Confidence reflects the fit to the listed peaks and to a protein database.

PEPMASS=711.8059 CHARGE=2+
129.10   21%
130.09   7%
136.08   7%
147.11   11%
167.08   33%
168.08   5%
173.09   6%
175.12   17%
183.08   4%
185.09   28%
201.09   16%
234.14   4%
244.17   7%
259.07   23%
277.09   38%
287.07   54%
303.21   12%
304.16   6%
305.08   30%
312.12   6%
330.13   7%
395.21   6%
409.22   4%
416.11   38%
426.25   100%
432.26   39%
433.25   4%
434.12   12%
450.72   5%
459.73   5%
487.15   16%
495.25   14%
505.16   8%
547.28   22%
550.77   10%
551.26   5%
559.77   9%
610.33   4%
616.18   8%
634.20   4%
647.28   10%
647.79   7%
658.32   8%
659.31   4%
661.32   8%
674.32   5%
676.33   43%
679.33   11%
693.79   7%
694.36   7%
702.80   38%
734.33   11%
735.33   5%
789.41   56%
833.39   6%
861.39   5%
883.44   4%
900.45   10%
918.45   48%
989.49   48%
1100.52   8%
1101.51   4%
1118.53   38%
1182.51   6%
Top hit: [Formyl]-EM[Oxidation]EAELEDERK [likely]
Precursor neutral mass: 1421.597 Da
Fragment ions: 147.11 (y1), 303.21 (y2), 432.26 (y3), 547.28 (y4), 676.33 (y5), 789.41 (y6), 395.21 (y6²⁺), 918.45 (y7), 459.73 (y7²⁺), 989.49 (y8), 495.25 (y8²⁺), 1118.53 (y9), 559.77 (y9²⁺), 305.08 (b2), 434.12 (b3), 505.16 (b4), 634.20 (b5), 129.10 (y1-H2O), 130.09 (y1-NH3), 658.32 (y5-H2O), 659.31 (y5-NH3), 900.45 (y7-H2O), 450.72 (y7-H2O²⁺), 1100.52 (y9-H2O), 1101.51 (y9-NH3), 550.77 (y9-H2O²⁺), 551.26 (y9-NH3²⁺), 287.07 (b2-H2O), 416.11 (b3-H2O), 487.15 (b4-H2O), 616.18 (b5-H2O), 277.09 (a2), 702.80 (p-H2O²⁺), 173.09 (int(EA-CO)), 183.08 (int(EA-H2O)), 201.09 (int(EA)), 312.12 (int(EAE-H2O)), 330.13 (int(EAE))

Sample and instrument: The sample analysed here came from Mus musculus. Conditions of this sample: material: bone marrow-derived macrophages; genotype: Asc knockout; treatment: LPS plus ATP; dose: LPS 500 ng/mL, ATP 5 mM; extract: anti-ASC immunoprecipitation. Cleavage enzyme: trypsin. The instrument was Q Exactive HF, and the fragmentation method was HCD.